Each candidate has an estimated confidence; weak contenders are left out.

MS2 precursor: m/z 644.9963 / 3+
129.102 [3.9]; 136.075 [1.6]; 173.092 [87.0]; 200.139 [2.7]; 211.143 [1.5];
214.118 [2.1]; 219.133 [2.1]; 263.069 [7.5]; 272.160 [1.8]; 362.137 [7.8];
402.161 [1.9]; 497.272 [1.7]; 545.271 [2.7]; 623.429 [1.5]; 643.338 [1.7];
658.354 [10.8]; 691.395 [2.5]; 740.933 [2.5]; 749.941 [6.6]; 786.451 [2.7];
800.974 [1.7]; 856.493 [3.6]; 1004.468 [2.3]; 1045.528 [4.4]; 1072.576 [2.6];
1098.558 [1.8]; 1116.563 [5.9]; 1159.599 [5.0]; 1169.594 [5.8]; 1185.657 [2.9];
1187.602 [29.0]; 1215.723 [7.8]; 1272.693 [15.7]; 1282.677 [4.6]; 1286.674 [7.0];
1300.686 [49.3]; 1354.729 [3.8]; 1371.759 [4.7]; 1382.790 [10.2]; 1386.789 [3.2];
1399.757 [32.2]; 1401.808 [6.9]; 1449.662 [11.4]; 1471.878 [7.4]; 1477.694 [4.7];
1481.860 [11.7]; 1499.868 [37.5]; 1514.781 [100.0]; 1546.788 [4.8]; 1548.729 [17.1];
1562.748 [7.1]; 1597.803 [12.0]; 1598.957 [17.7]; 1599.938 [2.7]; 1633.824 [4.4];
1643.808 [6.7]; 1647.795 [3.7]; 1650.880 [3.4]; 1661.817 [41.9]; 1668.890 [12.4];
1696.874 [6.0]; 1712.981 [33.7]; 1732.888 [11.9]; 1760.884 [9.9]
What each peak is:
ion	m/z
y2	173.092
y3	272.160
b5	545.271
b6	658.354
b7	786.451
b10	1045.528
b11	1116.563
b12	1187.602
b13	1300.686
b14	1399.757
b15	1514.781
b16	1661.817
b17	1760.884
b11-H2O	1098.558
b12-H2O	1169.594
b13-H2O	1282.677
b16-H2O	1643.808
a13	1272.693
a14	1371.759
a16	1633.824
a17	1732.888
internal DM(ox)	263.069
internal VDM(ox)	362.137
Potential peptides:
1. DGPKFLKSGDAAIVDM(ox)VPG: 99%
Mods: oxidation on M16
Elemental formula: C85H137N21O28S
Precursor mass error: +0.4 ppm
Explained intensity: 61%
Cleavages seen: 11 of 18
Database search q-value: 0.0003
Order not fixed by the main ion series: D1-F5, S8-D10, P18-G19

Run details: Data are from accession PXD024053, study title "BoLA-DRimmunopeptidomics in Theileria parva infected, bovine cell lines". The sample was sourced from Bos taurus. Note that the peptides were measured with no protease digestion.